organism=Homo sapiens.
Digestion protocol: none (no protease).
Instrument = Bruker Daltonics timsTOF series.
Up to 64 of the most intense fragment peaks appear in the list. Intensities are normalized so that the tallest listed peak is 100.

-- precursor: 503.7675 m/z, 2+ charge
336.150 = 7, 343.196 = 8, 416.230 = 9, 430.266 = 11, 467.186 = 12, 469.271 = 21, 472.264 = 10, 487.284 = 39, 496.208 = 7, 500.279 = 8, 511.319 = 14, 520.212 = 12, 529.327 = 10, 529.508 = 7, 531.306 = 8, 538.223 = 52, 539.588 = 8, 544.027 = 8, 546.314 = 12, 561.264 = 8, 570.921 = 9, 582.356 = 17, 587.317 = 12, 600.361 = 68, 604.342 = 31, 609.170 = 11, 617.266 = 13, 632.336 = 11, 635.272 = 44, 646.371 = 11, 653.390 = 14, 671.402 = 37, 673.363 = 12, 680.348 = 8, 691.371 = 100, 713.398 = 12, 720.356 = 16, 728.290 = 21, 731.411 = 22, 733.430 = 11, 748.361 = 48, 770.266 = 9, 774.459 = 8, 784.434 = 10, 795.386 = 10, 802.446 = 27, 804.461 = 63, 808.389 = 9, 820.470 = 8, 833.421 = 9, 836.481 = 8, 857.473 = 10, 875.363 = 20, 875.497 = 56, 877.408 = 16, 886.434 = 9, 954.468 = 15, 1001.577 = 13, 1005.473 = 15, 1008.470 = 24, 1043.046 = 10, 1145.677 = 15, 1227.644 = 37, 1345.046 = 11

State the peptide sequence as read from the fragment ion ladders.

Taking the precursor at m/z 503.7675 with its charge of 2+, we get a neutral mass of 1005.520 Da.

y ions, from the C-terminus, starting at water plus a proton (19.018):
y 604.342: +585.324 = a gap of unknown composition
y 691.371: +87.029 = S
y 804.461: +113.090 = L/I
y 875.497: +71.036 = A
Taking the last y ion from MH+ leaves 131.03 = M

b series | from N-terminus | start H+ (1.007):
b 632.336: +631.329 = a gap of unknown composition
b 731.411: +99.075 = V
b 802.446: +71.035 = A
From the final b ion to the full peptide (MH+, water subtracted): 186.07 = W

Between the cleavages of b 632.336 and y 604.342, by the precursor mass: 229.14 = a gap that could be K + T

These singly charged ions give only part of the sequence: MALS[gap 229.14]VAW. Any L could be I.

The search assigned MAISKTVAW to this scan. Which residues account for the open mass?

229.14 Da is KT, whose residues add up to 229.143.
The peptide's calculated mass is 1005.532 Da.

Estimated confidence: 0.99
Peak assignments: 691.371 = y6; 804.461 = y7; 875.497 = y8; 604.342 = y5; 802.446 = b8; 731.411 = b7; 673.363 = y6-H2O; 713.398 = b7-H2O; 587.317 = y5-NH3; 430.266 = internal ISKT; 632.336 = b6; 857.473 = y8-H2O; 784.434 = b8-H2O; 774.459 = a8